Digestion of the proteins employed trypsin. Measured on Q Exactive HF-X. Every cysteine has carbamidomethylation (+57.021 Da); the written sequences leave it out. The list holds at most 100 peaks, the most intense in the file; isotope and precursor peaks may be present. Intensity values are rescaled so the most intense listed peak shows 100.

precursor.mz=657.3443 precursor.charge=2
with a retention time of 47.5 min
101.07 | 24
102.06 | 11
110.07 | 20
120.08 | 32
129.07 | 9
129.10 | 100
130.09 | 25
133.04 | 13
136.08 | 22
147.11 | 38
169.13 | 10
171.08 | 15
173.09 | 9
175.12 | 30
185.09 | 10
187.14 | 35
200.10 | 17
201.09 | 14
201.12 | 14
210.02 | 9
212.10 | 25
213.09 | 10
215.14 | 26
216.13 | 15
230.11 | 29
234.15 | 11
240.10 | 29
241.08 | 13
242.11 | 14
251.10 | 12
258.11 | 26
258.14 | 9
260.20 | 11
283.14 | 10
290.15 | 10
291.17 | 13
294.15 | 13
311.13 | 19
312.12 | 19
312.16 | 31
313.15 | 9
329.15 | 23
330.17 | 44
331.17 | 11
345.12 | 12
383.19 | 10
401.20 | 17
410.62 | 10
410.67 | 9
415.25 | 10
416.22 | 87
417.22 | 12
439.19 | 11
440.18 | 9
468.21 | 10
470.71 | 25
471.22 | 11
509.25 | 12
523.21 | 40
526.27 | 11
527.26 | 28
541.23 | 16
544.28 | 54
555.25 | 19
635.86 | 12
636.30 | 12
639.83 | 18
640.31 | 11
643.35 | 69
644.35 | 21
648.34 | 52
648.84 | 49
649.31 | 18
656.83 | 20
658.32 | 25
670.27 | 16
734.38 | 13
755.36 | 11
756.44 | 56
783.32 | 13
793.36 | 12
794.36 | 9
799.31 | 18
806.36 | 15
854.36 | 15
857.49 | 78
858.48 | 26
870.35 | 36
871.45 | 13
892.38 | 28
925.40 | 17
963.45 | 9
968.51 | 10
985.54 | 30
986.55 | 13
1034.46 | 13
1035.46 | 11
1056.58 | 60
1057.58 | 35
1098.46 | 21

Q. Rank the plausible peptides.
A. QEAQTLVQPSGR (prob. 99%)

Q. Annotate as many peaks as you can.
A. y4 (416.22), y8 (857.49), y6 (643.35), y10 (1056.58), y7 (756.44), y5 (544.28), precursor-H2O^2 (648.34), precursor-H2O^2 isotope (648.84), y10 isotope (1057.58), y9 (985.54), y1 (175.12), b2-H2O (240.10), a2 (230.11), y5-NH3 (527.26), b2 (258.11), a1 (101.07), b3 (329.15), y6 isotope (644.35), b3-NH3 (312.12), b3-H2O (311.13), b5-NH3 (541.23), internal PSG (242.11), y9 isotope (986.55), b2-NH3 (241.08), y4 isotope (417.22), y5-H2O (526.27), Imm-E (102.06), b4-H2O (439.19), b4-NH3 (440.18)

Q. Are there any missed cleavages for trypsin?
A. Missed cleavages: none.